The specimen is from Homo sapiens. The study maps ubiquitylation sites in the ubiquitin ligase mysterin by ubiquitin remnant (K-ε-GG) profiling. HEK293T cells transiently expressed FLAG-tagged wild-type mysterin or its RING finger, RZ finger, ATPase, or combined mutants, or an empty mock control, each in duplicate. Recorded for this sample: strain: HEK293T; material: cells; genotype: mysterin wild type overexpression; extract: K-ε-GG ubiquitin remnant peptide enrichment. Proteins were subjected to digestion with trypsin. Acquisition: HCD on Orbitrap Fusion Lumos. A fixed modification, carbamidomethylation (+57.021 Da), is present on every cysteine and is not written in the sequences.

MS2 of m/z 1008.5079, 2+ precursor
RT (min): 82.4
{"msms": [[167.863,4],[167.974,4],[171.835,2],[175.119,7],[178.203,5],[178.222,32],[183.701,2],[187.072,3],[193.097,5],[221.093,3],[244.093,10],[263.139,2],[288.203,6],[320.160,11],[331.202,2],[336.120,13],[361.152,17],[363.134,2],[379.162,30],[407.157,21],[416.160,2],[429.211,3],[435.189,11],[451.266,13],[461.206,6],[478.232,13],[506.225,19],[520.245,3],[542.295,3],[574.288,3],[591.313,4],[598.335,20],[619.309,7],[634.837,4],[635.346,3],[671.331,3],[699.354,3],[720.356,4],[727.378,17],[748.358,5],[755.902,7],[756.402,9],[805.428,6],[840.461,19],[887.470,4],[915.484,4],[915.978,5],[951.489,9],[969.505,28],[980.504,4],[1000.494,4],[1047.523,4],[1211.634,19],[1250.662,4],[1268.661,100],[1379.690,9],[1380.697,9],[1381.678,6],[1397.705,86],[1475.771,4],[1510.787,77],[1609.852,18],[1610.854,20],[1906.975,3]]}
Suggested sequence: ADGYVLEGK[GG]ELEFYLR [99%]
Calculated mass: 2015.0000 Da
Mass error: +0.6 ppm
Backbone bonds with an ion: 14 of 15
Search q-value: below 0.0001
Protein: Small ribosomal subunit protein eS8 (RPS8, P62241)
Observed mass: 2015.001 Da
Peak identities: 175.119 y1, 288.203 y2, 451.266 y3, 598.335 y4, 727.378 y5, 840.461 y6, 969.505 y7, 1211.634 y8, 1268.661 y9, 634.837 y9 2+, 1397.705 y10, 699.354 y10 2+, 1510.787 y11, 755.902 y11 2+, 1609.852 y12, 805.428 y12 2+, 915.484 y14 2+, 187.072 b2, 244.093 b3, 407.157 b4, 506.225 b5, 619.309 b6, 748.358 b7, 1047.523 b9, 951.489 y7-H2O, 1250.662 y9-H2O, 1379.690 y10-H2O, 1380.697 y10-NH3, 379.162 a4, 478.232 a5, 591.313 a6, 720.356 a7, 193.097 internal GY-CO, 221.093 internal GY, 263.139 internal YV, 320.160 internal GYV, 336.120 internal DGY, 429.211 internal EGK[GG], 435.189 internal DGYV, 542.295 internal LEGK[GG], 756.402 y11 2+ M+1, 915.978 y14 2+ M+1, 1610.854 y12 M+1